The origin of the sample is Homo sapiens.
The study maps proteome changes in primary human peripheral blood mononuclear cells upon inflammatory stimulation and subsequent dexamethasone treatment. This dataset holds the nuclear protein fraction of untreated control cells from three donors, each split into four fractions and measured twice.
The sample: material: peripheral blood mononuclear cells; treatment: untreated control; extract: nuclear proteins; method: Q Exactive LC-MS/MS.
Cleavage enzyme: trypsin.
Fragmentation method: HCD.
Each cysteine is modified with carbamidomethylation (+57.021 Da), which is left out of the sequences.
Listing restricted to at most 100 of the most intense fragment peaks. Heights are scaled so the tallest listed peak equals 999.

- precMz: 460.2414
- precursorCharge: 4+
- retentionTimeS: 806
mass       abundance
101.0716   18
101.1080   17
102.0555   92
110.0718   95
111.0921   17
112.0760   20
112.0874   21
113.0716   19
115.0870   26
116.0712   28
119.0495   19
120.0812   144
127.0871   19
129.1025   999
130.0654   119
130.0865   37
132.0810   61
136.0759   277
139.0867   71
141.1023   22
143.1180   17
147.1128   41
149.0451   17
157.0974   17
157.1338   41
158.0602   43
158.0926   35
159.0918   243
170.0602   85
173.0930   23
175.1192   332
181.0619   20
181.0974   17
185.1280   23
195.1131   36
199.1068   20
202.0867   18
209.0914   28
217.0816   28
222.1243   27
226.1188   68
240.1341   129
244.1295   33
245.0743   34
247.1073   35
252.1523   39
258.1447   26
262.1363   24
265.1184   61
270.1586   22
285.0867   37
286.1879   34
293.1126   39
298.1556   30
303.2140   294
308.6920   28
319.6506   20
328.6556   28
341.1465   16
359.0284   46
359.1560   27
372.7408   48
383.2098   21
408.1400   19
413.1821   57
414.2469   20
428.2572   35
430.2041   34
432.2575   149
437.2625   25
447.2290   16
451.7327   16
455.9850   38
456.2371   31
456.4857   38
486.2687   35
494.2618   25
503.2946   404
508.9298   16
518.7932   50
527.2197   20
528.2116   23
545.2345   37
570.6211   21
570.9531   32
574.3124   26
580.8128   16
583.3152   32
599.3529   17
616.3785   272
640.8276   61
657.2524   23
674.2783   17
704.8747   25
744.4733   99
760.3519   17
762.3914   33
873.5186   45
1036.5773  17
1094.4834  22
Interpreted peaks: 175.1192: y1, 303.2140: y2, 432.2575: y3, 503.2946: y4, 252.1523: y4^2+, 616.3785: y5, 308.6920: y5^2+, 744.4733: y6, 372.7408: y6^2+, 873.5186: y7, 437.2625: y7^2+, 1036.5773: y8, 518.7932: y8^2+, 583.3152: y9^2+, 640.8276: y10^2+, 704.8747: y11^2+, 762.3914: y12^2+, 570.6211: y13^3+, 158.0926: b2^2+, 430.2041: b3, 1094.4834: b8, 286.1879: y2-NH3, 414.2469: y3-H2O, 486.2687: y4-NH3, 599.3529: y5-NH3, 428.2572: y7-H2O^2+, 574.3124: y9-H2O^2+, 298.1556: b2-NH3, 413.1821: b3-NH3, 328.6556: b5-NH3^2+, 101.1080: a1, 455.9850: precursor-NH3^4+, 157.1338: internal LA-CO, 185.1280: internal LA, 240.1341: internal EK-H2O, 244.1295: internal DK, 258.1447: internal EK, 265.1184: internal EY-CO, 293.1126: internal EY, 359.1560: internal DKD, 408.1400: internal DEY, 545.2345: internal WDKD, 102.0555: Imm-E, 112.0874: Imm-R-NH3, 136.0759: Imm-Y, 159.0918: Imm-W, 456.2371: precursor-NH3^4+ M+1, 456.4857: precursor-NH3^4+ M+2, 570.9531: y13^3+ M+1
Ranked matches:
* KWDKDEYEKLAEKR - 99%
Elemental formula: C82H128N22O26; Bonds covered: 13 of 13; Source protein: Zinc finger matrin-type protein 2 (ZMAT2, Q96NC0); Observed mass: 1836.936 Da; Order not fixed by the main ion series: none